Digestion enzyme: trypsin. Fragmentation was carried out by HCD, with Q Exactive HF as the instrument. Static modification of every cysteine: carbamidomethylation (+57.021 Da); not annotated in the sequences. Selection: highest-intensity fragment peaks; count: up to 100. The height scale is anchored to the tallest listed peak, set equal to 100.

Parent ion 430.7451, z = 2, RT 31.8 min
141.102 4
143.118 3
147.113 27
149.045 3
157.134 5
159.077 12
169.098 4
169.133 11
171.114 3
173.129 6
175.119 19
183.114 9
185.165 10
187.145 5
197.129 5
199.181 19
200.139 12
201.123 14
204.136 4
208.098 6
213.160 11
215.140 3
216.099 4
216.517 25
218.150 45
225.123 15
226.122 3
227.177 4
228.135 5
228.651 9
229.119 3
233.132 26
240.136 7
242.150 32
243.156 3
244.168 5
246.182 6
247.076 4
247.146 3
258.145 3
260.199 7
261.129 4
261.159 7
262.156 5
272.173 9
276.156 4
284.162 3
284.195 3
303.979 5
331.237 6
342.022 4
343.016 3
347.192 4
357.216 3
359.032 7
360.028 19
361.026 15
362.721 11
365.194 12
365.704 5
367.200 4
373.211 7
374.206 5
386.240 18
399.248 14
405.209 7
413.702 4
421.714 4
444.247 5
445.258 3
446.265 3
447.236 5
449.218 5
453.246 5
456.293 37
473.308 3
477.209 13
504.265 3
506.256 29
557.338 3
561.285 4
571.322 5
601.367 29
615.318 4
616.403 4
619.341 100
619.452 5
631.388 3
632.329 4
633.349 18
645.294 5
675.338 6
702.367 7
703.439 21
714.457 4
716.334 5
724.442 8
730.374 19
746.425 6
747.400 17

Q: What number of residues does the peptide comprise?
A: Length: 7 residues.

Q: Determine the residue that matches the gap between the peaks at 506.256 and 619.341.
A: The separation is 113.085, consistent with leucine or isoleucine (L/I) at residue mass 113.084.

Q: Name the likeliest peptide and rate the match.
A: LQLTTER (secure, 99%)

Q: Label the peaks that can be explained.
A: 175.12 [y1+]; 225.12 [b2-NH3+]; 242.15 [b2+]; 365.19 [y6-H2O++]; 374.21 [y6++]; 405.21 [y3+]; 444.25 [internal QLTT]; 506.26 [y4+]; 619.34 [y5+]; 730.37 [y6-NH3+]; 747.40 [y6+]

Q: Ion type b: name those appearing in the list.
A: b2.